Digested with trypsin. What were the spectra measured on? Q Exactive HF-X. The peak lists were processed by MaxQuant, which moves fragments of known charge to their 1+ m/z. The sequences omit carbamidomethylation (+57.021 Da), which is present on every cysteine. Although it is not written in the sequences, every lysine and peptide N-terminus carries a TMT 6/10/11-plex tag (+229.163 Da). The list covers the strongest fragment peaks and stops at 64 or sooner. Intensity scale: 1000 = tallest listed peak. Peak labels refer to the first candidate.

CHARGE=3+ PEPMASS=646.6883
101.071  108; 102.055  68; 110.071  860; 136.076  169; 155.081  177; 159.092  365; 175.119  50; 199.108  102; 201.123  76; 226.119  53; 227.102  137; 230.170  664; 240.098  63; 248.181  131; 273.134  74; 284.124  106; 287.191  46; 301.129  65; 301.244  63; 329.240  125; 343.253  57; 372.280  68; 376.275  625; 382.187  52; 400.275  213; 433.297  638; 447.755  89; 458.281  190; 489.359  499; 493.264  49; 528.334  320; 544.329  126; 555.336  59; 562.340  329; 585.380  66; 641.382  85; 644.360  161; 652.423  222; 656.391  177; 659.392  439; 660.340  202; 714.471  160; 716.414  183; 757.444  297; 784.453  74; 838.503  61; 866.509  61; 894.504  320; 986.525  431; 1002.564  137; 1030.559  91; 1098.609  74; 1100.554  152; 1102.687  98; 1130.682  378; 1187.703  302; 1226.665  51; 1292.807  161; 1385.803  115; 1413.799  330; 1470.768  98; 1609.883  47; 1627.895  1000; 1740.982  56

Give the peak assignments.
  376.275 y1
  489.359 y2
  652.423 y3
  838.503 y4
  287.191 b1
  400.275 b2
  528.334 b3
  656.391 b4
  784.453 b5
  1100.554 b8
  372.280 a2
  101.071 imm Q
  136.076 imm Y
  159.092 imm W
  230.170 tag ion

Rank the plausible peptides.
GLQQQNSDWYLK [99%]

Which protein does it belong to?
Ras GTPase-activating-like protein IQGAP1 (IQGAP1, P46940), residues 337 to 348.

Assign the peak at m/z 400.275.
The signal at m/z 400.275 is annotated b2: the first 2 residues (GL), charge 1+.

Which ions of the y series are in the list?
y1, y2, y3 and y4.

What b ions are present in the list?
b1, b2, b3, b4, b5 and b8.